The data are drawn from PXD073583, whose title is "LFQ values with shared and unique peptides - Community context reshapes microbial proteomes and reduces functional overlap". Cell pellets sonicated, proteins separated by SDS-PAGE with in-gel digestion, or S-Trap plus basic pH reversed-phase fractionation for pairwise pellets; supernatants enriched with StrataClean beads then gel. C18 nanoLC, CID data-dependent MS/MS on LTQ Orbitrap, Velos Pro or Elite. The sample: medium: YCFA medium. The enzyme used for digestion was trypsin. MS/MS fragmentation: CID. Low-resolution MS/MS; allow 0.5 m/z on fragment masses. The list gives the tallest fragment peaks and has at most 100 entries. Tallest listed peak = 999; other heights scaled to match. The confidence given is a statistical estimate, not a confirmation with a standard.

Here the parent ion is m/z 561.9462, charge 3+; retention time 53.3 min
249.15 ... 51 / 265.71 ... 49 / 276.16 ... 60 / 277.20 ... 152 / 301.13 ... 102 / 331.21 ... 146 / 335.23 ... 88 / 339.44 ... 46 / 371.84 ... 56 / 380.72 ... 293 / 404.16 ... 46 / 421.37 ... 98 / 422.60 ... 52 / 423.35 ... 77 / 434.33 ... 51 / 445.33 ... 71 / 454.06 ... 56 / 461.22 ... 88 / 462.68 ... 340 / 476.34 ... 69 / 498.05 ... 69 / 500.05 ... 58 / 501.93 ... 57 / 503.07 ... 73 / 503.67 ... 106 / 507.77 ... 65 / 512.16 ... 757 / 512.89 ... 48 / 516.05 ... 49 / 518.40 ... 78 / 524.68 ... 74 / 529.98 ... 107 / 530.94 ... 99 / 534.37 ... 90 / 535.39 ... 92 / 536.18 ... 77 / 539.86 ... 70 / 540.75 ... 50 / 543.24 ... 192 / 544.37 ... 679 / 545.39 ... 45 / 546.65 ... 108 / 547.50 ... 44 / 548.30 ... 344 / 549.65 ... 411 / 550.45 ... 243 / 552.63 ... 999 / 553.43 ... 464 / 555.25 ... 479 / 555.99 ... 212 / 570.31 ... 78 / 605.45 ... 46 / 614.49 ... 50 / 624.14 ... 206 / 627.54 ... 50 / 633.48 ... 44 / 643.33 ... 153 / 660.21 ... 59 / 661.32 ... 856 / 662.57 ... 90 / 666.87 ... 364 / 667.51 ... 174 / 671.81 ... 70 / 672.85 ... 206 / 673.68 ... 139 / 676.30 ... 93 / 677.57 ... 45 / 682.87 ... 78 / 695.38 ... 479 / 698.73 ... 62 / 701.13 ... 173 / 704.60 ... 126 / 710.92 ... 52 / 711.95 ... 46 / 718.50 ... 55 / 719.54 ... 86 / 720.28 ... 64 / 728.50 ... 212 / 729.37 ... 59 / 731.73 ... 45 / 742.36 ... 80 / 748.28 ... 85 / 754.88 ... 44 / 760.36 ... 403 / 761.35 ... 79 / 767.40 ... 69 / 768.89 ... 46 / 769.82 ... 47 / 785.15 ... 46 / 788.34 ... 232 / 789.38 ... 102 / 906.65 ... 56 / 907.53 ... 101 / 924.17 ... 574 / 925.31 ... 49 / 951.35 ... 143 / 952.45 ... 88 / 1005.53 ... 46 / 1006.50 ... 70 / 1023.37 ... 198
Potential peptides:
* FEALYNGEVINTGEK - 99%
Theoretical neutral mass: 1682.8152 Da
Intensity explained: 35%
Bond coverage: 9 of 14
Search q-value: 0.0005
Organism: Butyrivibrio fibrisolvens
Observed mass: 1682.817 Da
Stretches of unproven order: F1-E2, A3-L4, N6-G7, N11-T12, E14-K15
Peak assignments: 276.16 -> y2, 548.30 -> y5, 661.32 -> y6, 331.21 -> y6^2, 760.36 -> y7, 380.72 -> y7^2, 445.33 -> y8^2, 277.20 -> b2, 461.22 -> b4, 624.14 -> b5, 924.17 -> b8, 462.68 -> b8^2, 1023.37 -> b9, 512.16 -> b9^2, 676.30 -> b12^2, 643.33 -> y6-18, 720.28 -> b6-18, 249.15 -> a2, 704.60 -> y13^2 or b13^2, 555.99 -> p-18^3, 761.35 -> y7 isotope, 925.31 -> b8 isotope